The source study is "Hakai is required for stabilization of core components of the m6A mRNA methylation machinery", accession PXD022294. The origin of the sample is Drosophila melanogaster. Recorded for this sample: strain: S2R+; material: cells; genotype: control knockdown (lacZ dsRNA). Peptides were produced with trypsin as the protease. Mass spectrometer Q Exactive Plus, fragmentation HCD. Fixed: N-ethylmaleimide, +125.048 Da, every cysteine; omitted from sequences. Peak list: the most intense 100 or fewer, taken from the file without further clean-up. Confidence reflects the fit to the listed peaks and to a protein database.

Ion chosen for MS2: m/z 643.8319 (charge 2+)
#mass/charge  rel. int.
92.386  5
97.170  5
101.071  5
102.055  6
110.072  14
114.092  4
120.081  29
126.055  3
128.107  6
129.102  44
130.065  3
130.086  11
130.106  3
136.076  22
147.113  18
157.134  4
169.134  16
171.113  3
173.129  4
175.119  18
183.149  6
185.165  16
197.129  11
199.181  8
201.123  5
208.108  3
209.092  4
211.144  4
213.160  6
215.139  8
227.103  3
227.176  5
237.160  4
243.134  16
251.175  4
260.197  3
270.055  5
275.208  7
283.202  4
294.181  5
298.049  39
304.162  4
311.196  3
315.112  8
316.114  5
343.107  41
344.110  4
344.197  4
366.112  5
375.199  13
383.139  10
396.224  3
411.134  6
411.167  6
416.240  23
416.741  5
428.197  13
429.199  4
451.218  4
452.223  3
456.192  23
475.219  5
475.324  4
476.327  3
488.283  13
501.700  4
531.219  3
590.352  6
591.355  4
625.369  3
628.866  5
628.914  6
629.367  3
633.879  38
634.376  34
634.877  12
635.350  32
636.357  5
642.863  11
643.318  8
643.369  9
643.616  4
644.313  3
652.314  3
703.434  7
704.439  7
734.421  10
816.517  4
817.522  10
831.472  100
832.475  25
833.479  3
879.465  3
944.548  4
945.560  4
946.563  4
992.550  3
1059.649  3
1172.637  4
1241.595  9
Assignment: CNLPVFLAER
ID confidence: 0.99
Modifications: only the fixed ones
Theoretical neutral mass: 1285.6489 Da
Precursor error: +0.3 ppm
Backbone bonds with an ion: 8 of 9
Source protein: LD45758p (MICAL-like, Q9VU34)
Protein positions: 153-162
Precursor neutral mass: 1285.649 Da
Matched peaks: 102.055 is imm E, 120.081 is imm F, 175.119 is y1, 304.162 is y2, 315.112 is a2, 343.107 is b2, 344.110 is b2 13C, 344.197 is int(PVF), 375.199 is y3, 416.240 is y7²⁺, 416.741 is y7²⁺ 13C, 428.197 is a3, 429.199 is a3 13C, 456.192 is b3, 488.283 is y4, 635.350 is y5, 636.357 is y5 13C, 652.314 is b5, 734.421 is y6, 831.472 is y7, 832.475 is y7 13C, 833.479 is y7 13C2